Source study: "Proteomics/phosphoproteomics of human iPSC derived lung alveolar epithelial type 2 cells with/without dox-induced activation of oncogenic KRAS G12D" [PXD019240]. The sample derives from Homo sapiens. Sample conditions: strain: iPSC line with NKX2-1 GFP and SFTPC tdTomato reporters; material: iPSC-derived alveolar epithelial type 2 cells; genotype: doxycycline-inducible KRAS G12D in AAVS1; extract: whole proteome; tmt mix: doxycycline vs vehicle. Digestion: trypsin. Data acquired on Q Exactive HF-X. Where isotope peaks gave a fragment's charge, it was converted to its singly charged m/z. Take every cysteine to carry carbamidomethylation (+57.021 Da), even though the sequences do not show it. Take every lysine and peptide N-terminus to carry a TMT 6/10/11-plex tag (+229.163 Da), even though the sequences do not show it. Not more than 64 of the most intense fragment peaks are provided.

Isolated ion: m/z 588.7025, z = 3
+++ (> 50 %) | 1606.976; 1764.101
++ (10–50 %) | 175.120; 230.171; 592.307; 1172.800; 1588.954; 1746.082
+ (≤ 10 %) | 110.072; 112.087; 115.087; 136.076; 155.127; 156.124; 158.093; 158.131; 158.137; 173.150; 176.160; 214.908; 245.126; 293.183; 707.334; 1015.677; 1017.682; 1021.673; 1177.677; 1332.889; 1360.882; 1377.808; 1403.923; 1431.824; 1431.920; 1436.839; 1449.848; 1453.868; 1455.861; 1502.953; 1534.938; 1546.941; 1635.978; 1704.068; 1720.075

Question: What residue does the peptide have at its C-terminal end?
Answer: R, that is, arginine.

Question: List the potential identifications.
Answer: KIKDSTAASR
Confidence: 99%

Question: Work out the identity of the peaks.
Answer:
mz,ion
112.087,Imm-R-NH3
158.093,y_1-NH3
175.120,y_1
230.171,tag ion
245.126,y_2-NH3
592.307,y_6
707.334,y_7
1172.800,b_4
1177.677,y_9
1332.889,a_6
1360.882,b_6
1403.923,a_7
1431.920,b_7
1502.953,b_8
1764.101,p